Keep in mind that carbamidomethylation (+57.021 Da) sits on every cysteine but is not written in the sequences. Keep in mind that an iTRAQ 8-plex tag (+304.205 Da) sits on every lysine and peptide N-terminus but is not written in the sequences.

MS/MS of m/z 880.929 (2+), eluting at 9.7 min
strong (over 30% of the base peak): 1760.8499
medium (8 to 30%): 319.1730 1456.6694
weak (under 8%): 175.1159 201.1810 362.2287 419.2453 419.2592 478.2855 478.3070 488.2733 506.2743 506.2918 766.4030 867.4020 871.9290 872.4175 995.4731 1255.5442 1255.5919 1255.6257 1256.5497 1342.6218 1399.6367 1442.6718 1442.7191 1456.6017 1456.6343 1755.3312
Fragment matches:
175.1159	y1 +R
319.1730	y3 +GS
867.4020	y9
995.4731	y11 +GA
1255.5919	y13 +PY
1342.6218	y14 +S
1399.6367	y15 +G
362.2287	b1 +G
419.2592	b2 +G
506.2918	b3 +S
766.4030	b5 +PY
1442.6718	b13
488.2733	b3-H2O
478.2855	a3
871.9290	p-H2O++
872.4175	p-NH3++
Candidate peptides:
1. GGSPYGAGTFAGDGSR - 0.90
Chemical formula: C68[13C]7H113N22[15N]O26 | Calculated monoisotopic mass: 1759.8432 Da | Intensity explained: 24% | Backbone bonds with an ion: 7 of 15 | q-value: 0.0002

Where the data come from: The sample was prepared from Arachis hypogaea. Recorded for this sample: run type: fraction series; material: shell; extract: high-pH reversed-phase peptide fraction; itraq channels: mixed treatment conditions. Peptides were produced with trypsin as the protease. Measurements were performed with TripleTOF 5600 as the instrument.